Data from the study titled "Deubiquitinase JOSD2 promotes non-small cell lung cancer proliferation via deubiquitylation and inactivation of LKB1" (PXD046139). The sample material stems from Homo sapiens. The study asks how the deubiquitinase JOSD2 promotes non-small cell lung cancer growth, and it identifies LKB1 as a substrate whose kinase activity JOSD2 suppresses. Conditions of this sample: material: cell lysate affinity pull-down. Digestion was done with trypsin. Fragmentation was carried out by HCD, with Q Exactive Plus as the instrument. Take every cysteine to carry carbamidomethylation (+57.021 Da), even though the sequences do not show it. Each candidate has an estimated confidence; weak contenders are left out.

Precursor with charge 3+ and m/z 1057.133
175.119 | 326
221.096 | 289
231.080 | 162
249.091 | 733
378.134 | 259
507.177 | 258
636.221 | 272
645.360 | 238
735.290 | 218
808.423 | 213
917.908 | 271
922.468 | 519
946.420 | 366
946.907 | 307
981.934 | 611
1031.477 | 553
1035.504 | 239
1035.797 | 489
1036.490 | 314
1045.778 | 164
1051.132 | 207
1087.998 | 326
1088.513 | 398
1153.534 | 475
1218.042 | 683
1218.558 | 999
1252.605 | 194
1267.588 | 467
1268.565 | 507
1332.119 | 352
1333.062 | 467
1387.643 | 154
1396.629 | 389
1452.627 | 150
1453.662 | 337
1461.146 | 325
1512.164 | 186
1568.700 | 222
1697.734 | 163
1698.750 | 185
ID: M(+15.99)TEEEVEMLVAGHEDSNGCINYEELVR
Certainty: 99%
Modified residues: oxidation on M1
Chemical formula: C130H205N35O51S3
Explained intensity: 74%
Cleavages seen: 19 of 26
Protein: Isoform Smooth muscle of Myosin light polypeptide 6 (MYL6, P60660-2)
Residues: 120-146
Protein's organism: Homo sapiens
Measured neutral mass: 3168.377 Da
Residues the ladder does not order: M1-T2, S16-N17, G18-I20, E23-V26
Peaks accounted for:
  175.119 y1
  221.096 a2
  231.080 b2-H2O
  249.091 b2
  378.134 b3
  507.177 b4
  636.221 b5
  645.360 y5
  735.290 b6
  808.423 y6
  917.908 y15^2
  922.468 y7
  946.420 y16^2
  981.934 y17^2
  1031.477 y18^2
  1035.797 precursor-CH4SO^3
  1051.132 precursor-H2O^3
  1087.998 y19^2
  1153.534 y20^2
  1218.042 y21^2
  1252.605 y10
  1267.588 y22^2
  1332.119 y23^2
  1387.643 y24-H2O^2
  1396.629 y24^2
  1452.627 y25-NH3^2
  1453.662 y12
  1461.146 y25^2
  1568.700 y13
  1697.734 y14
  1698.750 y14 M+1